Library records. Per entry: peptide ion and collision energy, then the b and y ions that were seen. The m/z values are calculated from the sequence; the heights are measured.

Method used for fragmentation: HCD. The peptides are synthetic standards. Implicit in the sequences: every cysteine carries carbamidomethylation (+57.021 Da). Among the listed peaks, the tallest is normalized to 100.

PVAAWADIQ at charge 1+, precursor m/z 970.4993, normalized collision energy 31
(147.076, 11) (y1)
(197.128, 21) (b2)
(260.160, 11) (y2)
(268.166, 82) (b3)
(339.203, 100) (b4)
(525.282, 42) (b5)
(596.319, 41) (b6)
(632.304, 10) (y5)
(711.346, 80) (b7)
(824.430, 7) (b8)

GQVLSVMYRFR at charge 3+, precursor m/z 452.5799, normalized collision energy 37
(175.119, 54) (y1)
(186.087, 94) (b2)
(285.156, 8) (b3)
(322.187, 20) (y2)
(386.700, 11) (y5++)
(436.234, 13) (y6++)
(479.750, 84) (y7++)
(536.292, 100) (y8++)
(585.826, 38) (y9++)
(641.352, 19) (y4)
(772.392, 16) (y5)
(871.461, 7) (y6)
(958.493, 14) (y7)

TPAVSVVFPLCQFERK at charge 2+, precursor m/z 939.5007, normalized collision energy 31
(147.113, 14) (y1)
(199.108, 11) (b2)
(270.145, 34) (b3)
(303.214, 3) (y2)
(369.213, 28) (b4)
(456.245, 15) (b5)
(555.314, 23) (b6)
(612.813, 2) (y9++)
(654.382, 23) (b7)
(662.348, 3) (y10++)
(707.383, 3) (y5)
(755.398, 9) (y12++)
(801.451, 4) (b8)
(804.932, 7) (y13++)
(840.451, 3) (y14++)
(888.977, 11) (y15++)
(980.498, 4) (y7)
(1077.551, 100) (y8)
(1224.619, 90) (y9)
(1323.688, 59) (y10)
(1422.756, 20) (y11)
(1509.788, 46) (y12)
(1679.894, 4) (y14)

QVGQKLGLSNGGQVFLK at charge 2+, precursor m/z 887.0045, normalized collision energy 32
(147.113, 45) (y1)
(228.134, 25) (b2)
(260.197, 27) (y2)
(285.156, 38) (b3)
(407.265, 50) (y3)
(413.214, 7) (b4)
(506.334, 19) (y4)
(654.393, 18) (b6)
(680.901, 9) (y13++)
(683.875, 7) (b14++)
(711.415, 6) (b7)
(748.435, 18) (y7)
(773.441, 22) (y15++)
(862.478, 19) (y8)
(949.510, 56) (y9)
(1062.594, 10) (y10)
(1119.616, 100) (y11)
(1139.617, 7) (b12)
(1232.700, 60) (y12)
(1360.795, 10) (y13)

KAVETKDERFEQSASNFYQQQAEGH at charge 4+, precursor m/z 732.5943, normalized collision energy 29
(156.077, 63) (y1)
(213.098, 27) (y2)
(335.151, 7) (y6++)
(342.141, 17) (y3)
(399.180, 7) (y7++)
(413.178, 40) (y4)
(480.712, 7) (y8++)
(541.237, 17) (y5)
(607.631, 13) (b16+++)
(656.653, 23) (b17+++)
(669.295, 33) (y6)
(711.008, 10) (b18+++)
(731.370, 7) (b12++)
(774.886, 10) (b13++)
(797.354, 33) (y7)
(810.405, 20) (b14++)
(853.921, 23) (b15++)
(910.942, 100) (b16++)
(960.417, 27) (y8)
(984.477, 97) (b17++)
(1066.008, 30) (b18++)
(1130.037, 10) (b19++)

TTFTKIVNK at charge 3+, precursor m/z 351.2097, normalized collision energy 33
(147.113, 61) (y1)
(203.103, 14) (b2)
(261.156, 100) (y2)
(301.205, 6) (y5++)
(350.171, 6) (b3)
(351.729, 15) (y6++)
(360.224, 76) (y3)
(425.263, 12) (y7++)
(473.308, 68) (y4)
(475.787, 5) (y8++)
(601.403, 35) (y5)
(702.451, 45) (y6)
(849.519, 3) (y7)

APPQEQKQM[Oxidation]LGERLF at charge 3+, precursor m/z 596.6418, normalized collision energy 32
(166.086, 3) (y1)
(169.097, 34) (b2)
(266.150, 1) (b3)
(435.271, 5) (y3)
(505.260, 2) (y8++)
(564.314, 3) (y4)
(569.308, 5) (y9++)
(621.336, 21) (y5)
(633.337, 3) (y10++)
(697.858, 9) (y11++)
(734.420, 13) (y6)
(761.888, 9) (y12++)
(779.405, 9) (b7)
(810.414, 100) (y13++)
(858.941, 3) (y14++)
(881.455, 7) (y7)
(1009.514, 6) (y8)
(1137.609, 3) (y9)
(1265.667, 2) (y10)
(1394.710, 3) (y11)

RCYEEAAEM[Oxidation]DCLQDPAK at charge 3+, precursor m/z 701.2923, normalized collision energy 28
(147.113, 18) (y1)
(218.150, 9) (y2)
(305.126, 2) (b4++)
(315.203, 96) (y3)
(317.139, 4) (b2)
(369.647, 7) (b5++)
(405.166, 16) (b6++)
(416.205, 4) (y7++)
(430.230, 41) (y4)
(440.685, 13) (b7++)
(480.202, 10) (b3)
(505.206, 9) (b8++)
(547.236, 22) (y9++)
(558.288, 43) (y5)
(578.724, 8) (b9++)
(609.245, 21) (b4)
(611.758, 5) (y10++)
(636.237, 3) (b10++)
(647.276, 7) (y11++)
(671.372, 42) (y6)
(738.288, 75) (b5)
(809.325, 100) (b6)
(831.403, 34) (y7)
(880.362, 91) (b7)
(946.430, 55) (y8)
(1009.404, 58) (b8)
(1093.465, 33) (y9)
(1156.440, 9) (b9)
(1222.508, 18) (y10)
(1271.467, 9) (b10)
(1293.545, 5) (y11)
(1431.497, 3) (b11)
(1544.581, 3) (b12)

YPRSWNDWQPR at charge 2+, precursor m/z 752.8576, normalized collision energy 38
(175.119, 18) (y1)
(261.123, 2) (b2)
(272.172, 34) (y2)
(400.230, 5) (y3)
(417.224, 12) (b3)
(460.206, 7) (b7++)
(553.246, 2) (b8++)
(586.310, 100) (y4)
(622.800, 5) (y9++)
(671.326, 10) (y10++)
(690.336, 2) (b5)
(701.337, 7) (y5)
(804.379, 8) (b6)
(815.379, 13) (y6)
(919.406, 98) (b7)
(1001.459, 10) (y7)
(1088.491, 38) (y8)
(1105.485, 10) (b8)
(1233.544, 12) (b9)

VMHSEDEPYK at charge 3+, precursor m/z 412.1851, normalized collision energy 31
(147.113, 47) (y1)
(204.118, 26) (y3++)
(292.628, 4) (b5++)
(310.176, 48) (y2)
(350.142, 11) (b6++)
(368.175, 25) (b3)
(407.229, 100) (y3)
(414.663, 2) (b7++)
(455.207, 8) (b4)
(502.720, 58) (y8++)
(536.271, 14) (y4)
(568.240, 45) (y9++)
(584.250, 9) (b5)
(651.298, 15) (y5)
(699.277, 40) (b6)
(780.341, 9) (y6)
(828.319, 15) (b7)
(867.373, 76) (y7)
(1004.432, 11) (y8)